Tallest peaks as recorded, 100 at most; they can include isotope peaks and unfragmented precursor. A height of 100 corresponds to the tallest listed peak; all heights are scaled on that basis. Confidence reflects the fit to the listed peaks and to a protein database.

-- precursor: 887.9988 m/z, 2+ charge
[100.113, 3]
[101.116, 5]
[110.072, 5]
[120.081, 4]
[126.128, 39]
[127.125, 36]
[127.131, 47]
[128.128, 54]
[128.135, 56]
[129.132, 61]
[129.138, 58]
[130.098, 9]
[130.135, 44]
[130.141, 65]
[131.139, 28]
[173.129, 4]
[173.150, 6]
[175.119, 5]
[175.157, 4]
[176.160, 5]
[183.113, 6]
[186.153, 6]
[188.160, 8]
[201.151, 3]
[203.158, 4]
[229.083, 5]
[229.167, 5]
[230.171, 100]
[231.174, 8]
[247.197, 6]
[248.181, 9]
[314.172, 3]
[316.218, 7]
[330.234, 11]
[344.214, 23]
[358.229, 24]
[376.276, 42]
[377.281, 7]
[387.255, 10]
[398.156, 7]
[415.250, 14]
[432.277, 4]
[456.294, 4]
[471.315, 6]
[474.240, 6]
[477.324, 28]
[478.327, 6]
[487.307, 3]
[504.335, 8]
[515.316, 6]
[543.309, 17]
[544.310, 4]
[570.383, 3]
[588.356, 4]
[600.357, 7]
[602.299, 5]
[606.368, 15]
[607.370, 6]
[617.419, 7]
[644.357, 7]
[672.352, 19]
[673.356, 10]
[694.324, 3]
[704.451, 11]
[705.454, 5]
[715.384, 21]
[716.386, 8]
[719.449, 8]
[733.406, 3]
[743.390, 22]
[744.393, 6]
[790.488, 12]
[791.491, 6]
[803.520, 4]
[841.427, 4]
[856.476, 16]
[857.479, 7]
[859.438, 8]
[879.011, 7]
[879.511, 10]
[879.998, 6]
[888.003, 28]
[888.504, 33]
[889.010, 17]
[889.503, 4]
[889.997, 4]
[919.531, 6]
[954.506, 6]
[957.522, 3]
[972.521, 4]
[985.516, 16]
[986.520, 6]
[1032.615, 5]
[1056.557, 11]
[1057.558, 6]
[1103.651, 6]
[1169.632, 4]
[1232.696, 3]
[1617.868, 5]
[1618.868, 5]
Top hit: [+229.1629]-NAQEALEAIETK[+229.1629] 99%
Chemical formula: C71[13C]8H133N17[15N]2O26 | Calculated mass: 1773.9878 Da | Precursor error: -2.7 ppm | Matched intensity: 77% | Backbone bonds with an ion: 11 of 11 | Protein match: Exportin-T (Xpot, Q9CRT8) | Protein positions: 318-329 | Organism: Mus musculus
Assigned peaks: 376.276 y1, 477.324 y2, 606.368 y3, 719.449 y4, 790.488 y5, 919.531 y6, 1032.615 y7, 1103.651 y8, 1232.696 y9, 344.214 b1, 415.250 b2, 543.309 b3, 672.352 b4, 743.390 b5, 856.476 b6, 985.516 b7, 1056.557 b8, 1169.632 b9, 588.356 y3-H2O, 316.218 a1, 387.255 a2, 515.316 a3, 644.357 a4, 957.522 a7, 888.003 precursor^2, 314.172 int EAL, 230.171 whole tag, 126.128 tag reporter, 127.125 tag reporter, 127.131 tag reporter, 128.128 tag reporter, 128.135 tag reporter, 129.132 tag reporter, 129.138 tag reporter, 130.135 tag reporter, 130.141 tag reporter, 131.139 tag reporter, 231.174 whole tag+i, 377.281 y1+i, 478.327 y2+i, 544.310 b3+i, 607.370 y3+i, 673.356 b4+i, 744.393 b5+i, 791.491 y5+i, 857.479 b6+i, 888.504 precursor^2+i, 889.010 precursor^2+2i, 986.520 b7+i, 1057.558 b8+i

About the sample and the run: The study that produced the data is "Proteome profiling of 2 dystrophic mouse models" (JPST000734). Sample origin: Mus musculus. Sample details: strain: C57BL/6 background; material: tibialis anterior muscle; health: mixed: healthy and Duchenne muscular dystrophy models; multiplexed genotypes: wild type, mdx, mdx52 (3 mice each); fraction: IEF fraction 36. Proteins were digested with trypsin. Mass spectrometer: Q Exactive. Fragmentation method: HCD.